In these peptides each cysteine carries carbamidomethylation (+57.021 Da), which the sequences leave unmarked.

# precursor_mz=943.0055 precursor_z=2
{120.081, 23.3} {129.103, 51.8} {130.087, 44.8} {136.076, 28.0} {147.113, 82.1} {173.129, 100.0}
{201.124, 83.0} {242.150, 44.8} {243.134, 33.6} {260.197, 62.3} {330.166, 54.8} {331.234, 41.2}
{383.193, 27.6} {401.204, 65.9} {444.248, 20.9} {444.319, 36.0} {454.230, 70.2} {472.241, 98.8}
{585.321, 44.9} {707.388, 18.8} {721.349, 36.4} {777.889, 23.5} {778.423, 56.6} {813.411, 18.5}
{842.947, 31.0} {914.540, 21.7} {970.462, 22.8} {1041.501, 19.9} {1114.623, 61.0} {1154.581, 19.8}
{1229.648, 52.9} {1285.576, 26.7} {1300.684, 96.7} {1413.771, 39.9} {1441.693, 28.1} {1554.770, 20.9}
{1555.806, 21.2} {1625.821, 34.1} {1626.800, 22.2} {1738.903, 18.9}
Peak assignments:
- 147.113: y(1) +K
- 260.197: y(2) +I
- 331.234: y(3) +A
- 444.319: y(4) +L
- 914.540: y(8)
- 1114.623: y(10) +AE
- 1229.648: y(11) +D
- 1300.684: y(12) +A
- 1413.771: y(13) +I
- 707.388: y(13)(2+)
- 778.423: y(15)(2+) +AA
- 842.947: y(16)(2+) +E
- 201.124: b(2) +SL
- 330.166: b(3) +E
- 401.204: b(4) +A
- 472.241: b(5) +A
- 585.321: b(6) +I
- 1441.693: b(14)
- 721.349: b(14)(2+)
- 1554.770: b(15) +L
- 777.889: b(15)(2+)
- 1625.821: b(16) +A
- 813.411: b(16)(2+)
- 1738.903: b(17) +I
- 129.103: y(1)-18
- 130.087: y(1)-17
- 383.193: b(4)-18
- 454.230: b(5)-18
- 173.129: a(2)
- 444.248: a(5)
- 243.134: internal-LE
Assignment: SLEAAIADAEQRGELAIK - 0.99
Modified residues: none; Elemental formula: C80H137N23O29; Calculated monoisotopic mass: 1883.9953 Da; Explained intensity: 87%; Backbone bonds with an ion: 12 of 17; Organism: Homo sapiens; Observed mass: 1883.996 Da

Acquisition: organism=Homo sapiens. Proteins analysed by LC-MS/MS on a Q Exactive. Conditions of this sample: method: Q Exactive, LC-MS/MS. Fragmented using HCD.